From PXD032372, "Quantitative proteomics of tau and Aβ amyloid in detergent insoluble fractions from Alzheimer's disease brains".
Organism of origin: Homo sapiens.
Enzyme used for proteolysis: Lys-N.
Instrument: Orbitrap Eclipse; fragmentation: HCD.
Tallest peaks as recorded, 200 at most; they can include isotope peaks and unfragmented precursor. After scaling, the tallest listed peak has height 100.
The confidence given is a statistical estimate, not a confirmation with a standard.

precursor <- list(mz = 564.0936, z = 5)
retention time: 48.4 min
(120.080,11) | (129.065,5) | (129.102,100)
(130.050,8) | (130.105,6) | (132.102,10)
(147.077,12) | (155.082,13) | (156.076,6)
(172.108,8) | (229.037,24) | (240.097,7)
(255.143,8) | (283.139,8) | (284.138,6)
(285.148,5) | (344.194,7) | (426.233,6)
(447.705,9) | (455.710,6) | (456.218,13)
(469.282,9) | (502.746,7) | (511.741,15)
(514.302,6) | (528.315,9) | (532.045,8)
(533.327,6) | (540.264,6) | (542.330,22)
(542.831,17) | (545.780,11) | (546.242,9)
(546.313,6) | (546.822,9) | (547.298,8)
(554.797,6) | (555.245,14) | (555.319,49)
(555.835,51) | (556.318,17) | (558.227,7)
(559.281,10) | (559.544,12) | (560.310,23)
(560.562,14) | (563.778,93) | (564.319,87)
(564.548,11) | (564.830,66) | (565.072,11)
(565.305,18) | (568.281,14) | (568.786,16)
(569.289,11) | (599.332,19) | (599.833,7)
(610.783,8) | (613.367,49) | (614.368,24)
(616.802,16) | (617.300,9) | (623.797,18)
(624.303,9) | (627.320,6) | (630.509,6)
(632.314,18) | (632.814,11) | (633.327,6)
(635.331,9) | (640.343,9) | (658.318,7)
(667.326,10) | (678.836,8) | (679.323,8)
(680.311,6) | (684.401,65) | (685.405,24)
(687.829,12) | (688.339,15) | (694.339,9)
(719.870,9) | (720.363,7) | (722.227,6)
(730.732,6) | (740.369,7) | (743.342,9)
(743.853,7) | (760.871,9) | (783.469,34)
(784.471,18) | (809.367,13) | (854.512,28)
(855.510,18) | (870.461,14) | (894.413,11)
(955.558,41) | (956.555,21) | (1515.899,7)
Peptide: KVQTANEVKQAVEQQIQSHRETHQ
ID confidence: 90%
Mods: none | Molecular formula: C117H194N40O41 | Monoisotopic mass: 2815.4325 Da | Precursor mass error: -0.3 ppm | Explained intensity: 16% | Cleavages seen: 10 of 23 | Protein's organism: Homo sapiens | Precursor neutral mass: 2815.432 Da | Order not fixed by the main ion series: K1-A5, N6-V8, K9-A11, E13-Q14, S18-T22
Ion assignments: y1+ (147.077) | y2+ (284.138) | y7+ (894.413) | y7++ (447.705) | y8++ (511.741) | y9++ (568.281) | y10++ (632.314) | y12++ (760.871) | b5+ (528.315) | b8+ (870.461) | b11++ (599.332) | y1-H2O+ (129.065) | y1-NH3+ (130.050) | y8-H2O++ (502.746) | y9-H2O++ (559.281) | y10-NH3++ (623.797) | y11-NH3++ (687.829) | b12-NH3++ (640.343) | y9++ isotope (568.786) | y9++ 2nd isotope (569.289) | b11++ isotope (599.833) | y10-NH3++ isotope (624.303) | y10++ isotope (632.814)